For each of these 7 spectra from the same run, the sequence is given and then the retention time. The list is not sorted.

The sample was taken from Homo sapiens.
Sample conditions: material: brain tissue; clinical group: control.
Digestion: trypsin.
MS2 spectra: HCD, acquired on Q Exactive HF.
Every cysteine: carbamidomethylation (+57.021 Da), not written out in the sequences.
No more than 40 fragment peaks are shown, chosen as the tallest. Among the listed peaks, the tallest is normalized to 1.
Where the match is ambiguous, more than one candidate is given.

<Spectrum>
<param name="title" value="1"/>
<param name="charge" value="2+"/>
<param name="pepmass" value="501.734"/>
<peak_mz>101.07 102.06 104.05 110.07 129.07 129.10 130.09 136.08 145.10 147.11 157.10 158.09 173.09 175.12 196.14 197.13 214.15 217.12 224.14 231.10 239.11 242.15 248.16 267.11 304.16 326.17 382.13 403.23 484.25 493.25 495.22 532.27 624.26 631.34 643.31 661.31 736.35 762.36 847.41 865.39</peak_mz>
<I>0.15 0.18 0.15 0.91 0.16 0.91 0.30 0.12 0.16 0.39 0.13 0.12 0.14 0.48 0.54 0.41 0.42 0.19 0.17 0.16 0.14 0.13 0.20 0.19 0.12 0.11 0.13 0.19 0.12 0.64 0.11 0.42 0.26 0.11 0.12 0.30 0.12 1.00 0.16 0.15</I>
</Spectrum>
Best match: HEDIEMTK (secure)
Annotation: 147.11 -> y1 | 248.16 -> y2 | 736.35 -> y6 | 865.39 -> y7 | 267.11 -> b2 | 382.13 -> b3 | 495.22 -> b4 | 624.26 -> b5 | 129.10 -> y1-H2O | 130.09 -> y1-NH3 | 239.11 -> a2 | 102.06 -> E immonium | 104.05 -> M immonium | 110.07 -> H immonium
Eluted at 39.5 min

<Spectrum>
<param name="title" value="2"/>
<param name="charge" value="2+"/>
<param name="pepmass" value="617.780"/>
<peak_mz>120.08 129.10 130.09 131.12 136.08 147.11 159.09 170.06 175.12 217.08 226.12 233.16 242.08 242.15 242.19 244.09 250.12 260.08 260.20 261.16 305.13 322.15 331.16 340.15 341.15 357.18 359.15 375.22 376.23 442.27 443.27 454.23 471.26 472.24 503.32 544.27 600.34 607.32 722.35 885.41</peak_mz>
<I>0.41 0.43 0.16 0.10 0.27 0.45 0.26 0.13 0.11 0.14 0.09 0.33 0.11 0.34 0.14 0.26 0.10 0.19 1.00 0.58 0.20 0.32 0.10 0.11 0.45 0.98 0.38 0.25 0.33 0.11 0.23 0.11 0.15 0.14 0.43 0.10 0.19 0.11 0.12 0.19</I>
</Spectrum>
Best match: WYYN(deam)AAGFNK (probable)
Annotation: 147.11 -> y1 | 261.16 -> y2 | 607.32 -> y6 | 722.35 -> y7 | 885.41 -> y8 | 129.10 -> y1-H2O | 130.09 -> y1-NH3 | 322.15 -> a2 | 120.08 -> F immonium | 136.08 -> Y immonium | 159.09 -> W immonium
Eluted at 104.6 min

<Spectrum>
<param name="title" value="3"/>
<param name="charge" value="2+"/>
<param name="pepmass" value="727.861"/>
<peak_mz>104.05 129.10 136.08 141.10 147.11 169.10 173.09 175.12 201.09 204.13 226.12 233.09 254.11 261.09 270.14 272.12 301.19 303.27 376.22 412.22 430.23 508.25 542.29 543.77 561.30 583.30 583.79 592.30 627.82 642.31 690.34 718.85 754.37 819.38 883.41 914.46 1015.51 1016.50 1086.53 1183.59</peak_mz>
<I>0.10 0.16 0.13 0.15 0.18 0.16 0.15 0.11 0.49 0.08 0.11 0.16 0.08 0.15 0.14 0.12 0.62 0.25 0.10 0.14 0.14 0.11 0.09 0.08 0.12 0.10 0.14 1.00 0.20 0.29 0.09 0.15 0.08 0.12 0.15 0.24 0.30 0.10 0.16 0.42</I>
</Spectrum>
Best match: EAAPATGSKPDEPGK (secure)
Annotation: 147.11 -> y1 | 204.13 -> y2 | 301.19 -> y3 | 430.23 -> y4 | 642.31 -> y6 | 914.46 -> y9 | 1015.51 -> y10 | 508.25 -> y10^2+ | 1086.53 -> y11 | 543.77 -> y11^2+ | 1183.59 -> y12 | 592.30 -> y12^2+ | 627.82 -> y13^2+ | 201.09 -> b2 | 272.12 -> b3 | 129.10 -> y1-H2O | 412.22 -> y4-H2O | 583.30 -> y12-H2O^2+ | 583.79 -> y12-NH3^2+ | 254.11 -> b3-H2O | 173.09 -> a2 | 718.85 -> precursor-H2O^2+ | 141.10 -> int. AP-CO | 169.10 -> int. AP | 270.14 -> int. PAT | 542.29 -> int. PATGSK
Eluted at 31.5 min

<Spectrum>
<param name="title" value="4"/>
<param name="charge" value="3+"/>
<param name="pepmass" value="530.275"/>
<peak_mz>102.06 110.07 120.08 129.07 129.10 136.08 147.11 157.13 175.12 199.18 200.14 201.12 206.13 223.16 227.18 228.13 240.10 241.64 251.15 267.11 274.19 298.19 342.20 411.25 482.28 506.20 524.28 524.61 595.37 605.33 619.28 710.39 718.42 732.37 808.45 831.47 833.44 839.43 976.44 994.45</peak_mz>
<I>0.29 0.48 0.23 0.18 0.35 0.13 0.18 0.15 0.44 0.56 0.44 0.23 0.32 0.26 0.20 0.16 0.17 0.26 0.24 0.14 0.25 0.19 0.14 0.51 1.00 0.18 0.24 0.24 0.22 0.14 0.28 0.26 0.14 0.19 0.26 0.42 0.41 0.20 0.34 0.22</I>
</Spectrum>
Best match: EQEHLLEDIAHVR (secure)
Annotation: 175.12 -> y1 | 274.19 -> y2 | 411.25 -> y3 | 206.13 -> y3^2+ | 482.28 -> y4 | 241.64 -> y4^2+ | 595.37 -> y5 | 298.19 -> y5^2+ | 710.39 -> y6 | 839.43 -> y7 | 994.45 -> b8 | 240.10 -> b2-H2O | 506.20 -> b4-H2O | 619.28 -> b5-H2O | 732.37 -> b6-H2O | 976.44 -> b8-H2O | 102.06 -> a1 | 199.18 -> int. LL-CO | 223.16 -> int. HL-CO | 227.18 -> int. LL | 251.15 -> int. HL | 267.11 -> int. EH | 110.07 -> H immonium
Eluted at 121.5 min

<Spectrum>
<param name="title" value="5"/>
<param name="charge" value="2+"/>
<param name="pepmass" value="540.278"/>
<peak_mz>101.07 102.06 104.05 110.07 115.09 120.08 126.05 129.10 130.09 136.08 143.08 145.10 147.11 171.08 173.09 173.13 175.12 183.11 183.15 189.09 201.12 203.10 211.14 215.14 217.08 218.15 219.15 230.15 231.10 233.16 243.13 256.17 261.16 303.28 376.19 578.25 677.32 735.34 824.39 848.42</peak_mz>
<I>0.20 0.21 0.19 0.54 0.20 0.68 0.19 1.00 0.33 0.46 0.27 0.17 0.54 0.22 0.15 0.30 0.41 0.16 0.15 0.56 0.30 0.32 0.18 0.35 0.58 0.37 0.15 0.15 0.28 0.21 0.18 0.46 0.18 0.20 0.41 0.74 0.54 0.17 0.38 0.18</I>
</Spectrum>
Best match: AALFVSN(deam)NSR (secure)
Annotation: 175.12 -> y1 | 376.19 -> y3 | 578.25 -> y5 | 677.32 -> y6 | 824.39 -> y7 | 143.08 -> b2 | 256.17 -> b3 | 115.09 -> a2 | 120.08 -> F immonium
Eluted at 70.3 min

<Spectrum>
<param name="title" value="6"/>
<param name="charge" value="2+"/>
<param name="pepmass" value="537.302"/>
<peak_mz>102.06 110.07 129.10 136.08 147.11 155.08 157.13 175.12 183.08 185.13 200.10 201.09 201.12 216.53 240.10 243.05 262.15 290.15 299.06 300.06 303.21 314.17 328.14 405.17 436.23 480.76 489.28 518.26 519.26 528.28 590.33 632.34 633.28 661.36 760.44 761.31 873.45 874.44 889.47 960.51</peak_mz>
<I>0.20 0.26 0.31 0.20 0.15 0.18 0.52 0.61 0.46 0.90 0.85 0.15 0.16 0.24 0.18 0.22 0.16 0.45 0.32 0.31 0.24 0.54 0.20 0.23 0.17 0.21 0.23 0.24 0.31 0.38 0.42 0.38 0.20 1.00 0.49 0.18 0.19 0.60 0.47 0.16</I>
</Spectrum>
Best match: LAEVATGEKR (secure)
Annotation: 175.12 -> y1 | 303.21 -> y2 | 489.28 -> y4 | 590.33 -> y5 | 661.36 -> y6 | 760.44 -> y7 | 889.47 -> y8 | 960.51 -> y9 | 480.76 -> y9^2+ | 185.13 -> b2 | 314.17 -> b3 | 436.23 -> y8-H2O^2+ | 157.13 -> a2 | 183.08 -> int. AE-H2O | 201.09 -> int. AE | 102.06 -> E immonium
Eluted at 49.5 min

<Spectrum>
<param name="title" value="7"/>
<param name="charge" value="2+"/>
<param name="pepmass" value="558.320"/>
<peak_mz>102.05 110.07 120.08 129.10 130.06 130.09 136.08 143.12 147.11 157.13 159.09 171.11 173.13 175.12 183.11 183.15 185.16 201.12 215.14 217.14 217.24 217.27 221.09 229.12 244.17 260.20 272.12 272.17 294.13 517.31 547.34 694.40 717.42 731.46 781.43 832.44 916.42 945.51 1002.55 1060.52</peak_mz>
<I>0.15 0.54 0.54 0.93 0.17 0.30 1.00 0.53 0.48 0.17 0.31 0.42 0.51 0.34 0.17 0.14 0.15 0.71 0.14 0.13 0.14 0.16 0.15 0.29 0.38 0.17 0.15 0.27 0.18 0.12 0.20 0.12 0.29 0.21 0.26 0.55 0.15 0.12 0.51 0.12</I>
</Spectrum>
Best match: LGIN(deam)SLQELK (secure)
Annotation: 147.11 -> y1 | 260.20 -> y2 | 717.42 -> y6 | 832.44 -> y7 | 1002.55 -> y9 | 171.11 -> b2 | 129.10 -> y1-H2O | 130.09 -> y1-NH3 | 143.12 -> a2 | 102.05 -> E immonium
Eluted at 123.4 min